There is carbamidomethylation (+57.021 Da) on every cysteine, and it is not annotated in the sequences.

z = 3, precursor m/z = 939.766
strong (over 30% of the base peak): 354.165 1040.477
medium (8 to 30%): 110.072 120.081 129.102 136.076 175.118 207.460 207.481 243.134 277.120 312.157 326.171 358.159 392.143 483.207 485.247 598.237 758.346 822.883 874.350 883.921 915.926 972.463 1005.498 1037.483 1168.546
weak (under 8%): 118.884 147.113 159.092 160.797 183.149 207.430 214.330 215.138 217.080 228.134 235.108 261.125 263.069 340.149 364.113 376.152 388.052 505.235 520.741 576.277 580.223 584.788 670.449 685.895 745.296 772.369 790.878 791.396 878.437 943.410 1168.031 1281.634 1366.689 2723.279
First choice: [Gln->pyro-Glu]-QELEDFELWTDM[Oxidation]LKPGQGTDFYR
Conf.: 0.99
PTMs: cyclisation to pyroglutamate on the N-terminus and oxidation on M12; Chemical formula: C127H181N29O42S; Calculated mass: 2816.2640 Da; Matched intensity: 72%; Precursor neutral mass: 2816.276 Da
Fragment annotation:
175.118: y1
485.247: y3
243.134: y3^2+
758.346: y6
943.410: y8
1040.477: y9
520.741: y9^2+
584.788: y10^2+
1281.634: y11
772.369: y13^2+
822.883: y14^2+
915.926: y15^2+
972.463: y16^2+
1168.031: y19^2+
354.165: b3
483.207: b4
598.237: b5
745.296: b6
874.350: b7
576.277: y10-NH3^2+
883.921: y15-CH4SO^2+
580.223: b5-H2O
326.171: a3
217.080: internal TD
261.125: internal M[Oxidation]L
263.069: internal DM[Oxidation]
340.149: internal LED-H2O
358.159: internal LED
364.113: internal TDM[Oxidation]
376.152: internal DM[Oxidation]L
392.143: internal EDF
120.081: imm(F)
136.076: imm(Y)
159.092: imm(W)

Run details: Protease for the digest: trypsin. Fragmentation: HCD; instrument: Q Exactive.